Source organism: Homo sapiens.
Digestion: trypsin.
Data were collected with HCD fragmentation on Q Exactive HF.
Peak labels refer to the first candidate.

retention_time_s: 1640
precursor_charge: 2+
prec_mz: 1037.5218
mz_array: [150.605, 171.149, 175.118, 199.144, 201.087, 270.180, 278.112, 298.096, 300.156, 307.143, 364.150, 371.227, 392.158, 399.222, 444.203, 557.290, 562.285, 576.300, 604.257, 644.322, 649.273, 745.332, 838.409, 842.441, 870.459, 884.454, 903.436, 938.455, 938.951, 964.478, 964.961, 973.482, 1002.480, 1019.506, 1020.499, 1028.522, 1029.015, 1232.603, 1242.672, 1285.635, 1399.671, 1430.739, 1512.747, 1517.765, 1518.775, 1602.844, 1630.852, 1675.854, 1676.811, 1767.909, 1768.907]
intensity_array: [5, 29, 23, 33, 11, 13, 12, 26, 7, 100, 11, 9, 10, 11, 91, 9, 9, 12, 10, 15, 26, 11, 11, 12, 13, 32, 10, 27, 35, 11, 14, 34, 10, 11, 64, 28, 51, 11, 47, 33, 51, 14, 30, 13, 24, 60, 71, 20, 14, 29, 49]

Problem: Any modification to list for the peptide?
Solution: Yes - carbamidomethylation on C17.

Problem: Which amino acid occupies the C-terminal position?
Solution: Lysine (K).

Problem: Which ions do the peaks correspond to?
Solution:
307.143	y2
444.203	y3
557.290	y4
644.322	y5
1285.635	y11
1399.671	y12
1512.747	y13
1675.854	y14
838.409	y14 2+
938.455	y16 2+
199.144	b2
270.180	b3
399.222	b4
562.285	b5
1430.739	b13
1517.765	b14
1630.852	b15
1767.909	b16
884.454	b16 2+
964.478	b17 2+
171.149	a2
371.227	a4
1602.844	a15
1028.522	precursor-H2O 2+
1029.015	precursor-NH3 2+
201.087	AE internal
298.096	HC[+57.0215] internal
300.156	VAE internal
364.150	AEY internal
938.951	y16 2+ isotope
1518.775	b14 isotope
1768.907	b16 isotope

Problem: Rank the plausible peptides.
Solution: VVAEYLNGAVREESIHC[+57.0215]K
Reliability: almost certain, 99%

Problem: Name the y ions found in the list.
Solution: y2, y3, y4, y5, y11, y12, y13, y14 and y16.

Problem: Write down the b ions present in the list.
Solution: b2, b3, b4, b5, b13, b14, b15, b16 and b17.